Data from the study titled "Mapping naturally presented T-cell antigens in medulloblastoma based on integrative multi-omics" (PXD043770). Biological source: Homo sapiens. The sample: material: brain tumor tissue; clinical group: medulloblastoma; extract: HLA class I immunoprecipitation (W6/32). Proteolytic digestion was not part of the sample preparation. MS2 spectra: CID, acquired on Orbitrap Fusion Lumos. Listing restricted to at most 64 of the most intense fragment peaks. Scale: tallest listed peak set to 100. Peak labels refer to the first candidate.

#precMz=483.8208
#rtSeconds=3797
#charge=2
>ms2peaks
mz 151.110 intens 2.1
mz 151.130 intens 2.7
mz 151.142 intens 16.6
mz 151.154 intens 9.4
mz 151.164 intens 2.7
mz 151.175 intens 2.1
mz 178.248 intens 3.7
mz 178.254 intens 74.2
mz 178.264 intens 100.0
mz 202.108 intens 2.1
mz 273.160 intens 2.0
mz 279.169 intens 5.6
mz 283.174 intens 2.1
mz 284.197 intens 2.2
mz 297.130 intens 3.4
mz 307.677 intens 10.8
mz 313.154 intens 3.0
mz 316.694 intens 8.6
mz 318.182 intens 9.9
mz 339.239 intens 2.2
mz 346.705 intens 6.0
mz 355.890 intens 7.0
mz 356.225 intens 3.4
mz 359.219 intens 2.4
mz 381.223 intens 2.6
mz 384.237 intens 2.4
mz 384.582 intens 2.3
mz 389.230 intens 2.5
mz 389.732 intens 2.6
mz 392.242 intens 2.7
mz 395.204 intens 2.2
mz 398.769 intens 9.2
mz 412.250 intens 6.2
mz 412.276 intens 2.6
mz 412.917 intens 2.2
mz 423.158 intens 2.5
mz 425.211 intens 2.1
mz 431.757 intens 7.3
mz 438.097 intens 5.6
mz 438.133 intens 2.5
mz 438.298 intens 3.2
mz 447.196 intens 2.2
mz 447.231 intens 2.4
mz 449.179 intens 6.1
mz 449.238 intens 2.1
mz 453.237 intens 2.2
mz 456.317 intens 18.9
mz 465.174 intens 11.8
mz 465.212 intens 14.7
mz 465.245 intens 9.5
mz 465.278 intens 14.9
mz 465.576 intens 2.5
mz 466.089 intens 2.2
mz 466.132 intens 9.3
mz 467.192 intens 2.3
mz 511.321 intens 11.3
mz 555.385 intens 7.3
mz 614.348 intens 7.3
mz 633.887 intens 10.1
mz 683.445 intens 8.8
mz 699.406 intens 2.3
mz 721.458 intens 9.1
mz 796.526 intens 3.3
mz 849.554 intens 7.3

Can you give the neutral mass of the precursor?
It comes to 965.627 Da, via (m/z − 1.00728) × 2.

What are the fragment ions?
* 456.317 = y4
* 511.321 = b5
* 398.769 = y7++
* 721.458 = b7
* 683.445 = y6
* 555.385 = y5
* 849.554 = b8
* 412.250 = b4
* 796.526 = y7
* 284.197 = b3

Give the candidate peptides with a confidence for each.
GLIQVPLKV
How sure: almost certain
Alternatives: -

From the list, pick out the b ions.
b3, b4, b5, b7 and b8.